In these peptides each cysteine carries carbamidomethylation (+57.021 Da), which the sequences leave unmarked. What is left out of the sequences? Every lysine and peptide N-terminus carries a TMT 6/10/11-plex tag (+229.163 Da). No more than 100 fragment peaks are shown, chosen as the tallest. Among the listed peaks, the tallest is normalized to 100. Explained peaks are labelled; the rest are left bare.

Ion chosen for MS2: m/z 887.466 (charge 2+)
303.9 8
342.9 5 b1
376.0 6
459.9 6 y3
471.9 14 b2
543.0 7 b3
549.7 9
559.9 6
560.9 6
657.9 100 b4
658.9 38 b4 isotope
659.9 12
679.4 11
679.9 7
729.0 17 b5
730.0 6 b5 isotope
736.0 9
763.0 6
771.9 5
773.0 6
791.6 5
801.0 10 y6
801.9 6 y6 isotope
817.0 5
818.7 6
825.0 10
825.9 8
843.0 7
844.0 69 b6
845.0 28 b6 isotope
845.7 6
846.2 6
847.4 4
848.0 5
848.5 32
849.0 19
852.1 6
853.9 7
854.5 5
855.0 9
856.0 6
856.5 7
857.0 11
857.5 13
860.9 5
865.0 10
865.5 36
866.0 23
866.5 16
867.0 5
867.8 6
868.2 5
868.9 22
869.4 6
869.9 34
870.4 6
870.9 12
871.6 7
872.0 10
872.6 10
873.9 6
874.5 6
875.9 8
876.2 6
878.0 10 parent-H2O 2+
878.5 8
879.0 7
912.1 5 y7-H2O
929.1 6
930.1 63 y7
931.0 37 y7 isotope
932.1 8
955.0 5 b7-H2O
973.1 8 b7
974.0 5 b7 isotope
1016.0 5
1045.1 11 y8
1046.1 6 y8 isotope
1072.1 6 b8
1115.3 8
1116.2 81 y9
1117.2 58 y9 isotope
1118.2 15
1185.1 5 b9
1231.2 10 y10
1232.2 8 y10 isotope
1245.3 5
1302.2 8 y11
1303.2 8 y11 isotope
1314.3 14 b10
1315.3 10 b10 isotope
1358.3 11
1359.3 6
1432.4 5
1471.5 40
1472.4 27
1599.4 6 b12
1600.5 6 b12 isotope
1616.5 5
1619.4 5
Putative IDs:
1) LEADAN[Deamidated]Q[Deamidated]VLEWVR, 0.99
Molecular formula: C76[13C]4H125N18[15N]O26 | Calculated monoisotopic mass: 1772.9148 Da | Protein match: Carbohydrate sulfotransferase 14 (CHST14, Q8NCH0) | Protein positions: 302-314

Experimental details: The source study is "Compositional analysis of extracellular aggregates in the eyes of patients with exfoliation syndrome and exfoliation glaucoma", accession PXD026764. The sample under study is from Homo sapiens. Lens capsule and aqueous humor from cataract surgery patients with exfoliation syndrome or exfoliation glaucoma were compared with cataract controls using TMT proteomics. The aim was to define the composition of exfoliation material and find biomarkers. Experimental condition: material: lens capsule; fraction: 17% acetonitrile elution step. Peptides were generated by digestion with trypsin. How were the spectra acquired? On Orbitrap Fusion, using CID. Fragment tolerance: 0.5 m/z.